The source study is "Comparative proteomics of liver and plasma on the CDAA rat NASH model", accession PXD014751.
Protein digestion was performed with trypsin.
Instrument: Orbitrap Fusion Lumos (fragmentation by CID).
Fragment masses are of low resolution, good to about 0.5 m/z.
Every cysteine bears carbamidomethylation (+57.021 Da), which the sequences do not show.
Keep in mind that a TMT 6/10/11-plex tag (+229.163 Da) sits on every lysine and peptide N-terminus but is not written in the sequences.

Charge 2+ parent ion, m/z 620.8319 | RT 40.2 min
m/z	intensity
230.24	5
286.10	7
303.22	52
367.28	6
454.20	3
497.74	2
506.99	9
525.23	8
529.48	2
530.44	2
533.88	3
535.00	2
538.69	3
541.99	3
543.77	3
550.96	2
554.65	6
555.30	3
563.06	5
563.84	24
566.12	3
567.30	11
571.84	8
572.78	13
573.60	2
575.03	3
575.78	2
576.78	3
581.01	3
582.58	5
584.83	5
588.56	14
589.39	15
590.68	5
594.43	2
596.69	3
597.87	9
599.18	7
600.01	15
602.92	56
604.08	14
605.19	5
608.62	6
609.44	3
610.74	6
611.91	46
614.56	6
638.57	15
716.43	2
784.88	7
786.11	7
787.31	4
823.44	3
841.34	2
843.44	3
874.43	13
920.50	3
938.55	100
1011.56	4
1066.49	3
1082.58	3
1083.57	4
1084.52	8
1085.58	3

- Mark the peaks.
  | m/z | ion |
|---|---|
| 303.22 | y2 +QR |
| 716.43 | y6 |
| 874.43 | y8 +SA |
| 367.28 | b1 +H |
| 638.57 | b4 +SAI |
| 823.44 | b6 +GQ |
| 938.55 | b7 +D |
| 1066.49 | b8 +Q |
| 920.50 | b7-H2O |
| 611.91 | prec-H2O 2+ |

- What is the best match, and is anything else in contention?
  HSAIGQDQR
Confidence: 99%
Could also be: nothing close

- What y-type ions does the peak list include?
  y2, y6 and y8.

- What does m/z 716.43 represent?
  m/z 716.43 is y6: the last 6 residues (IGQDQR), charge 1+.

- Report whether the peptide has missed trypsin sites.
  No site was missed.

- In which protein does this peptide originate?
  APOBEC1 complementation factor (A1cf, Q923K9), residues 467 to 475; the same sequence is also encoded elsewhere (other genes: 1).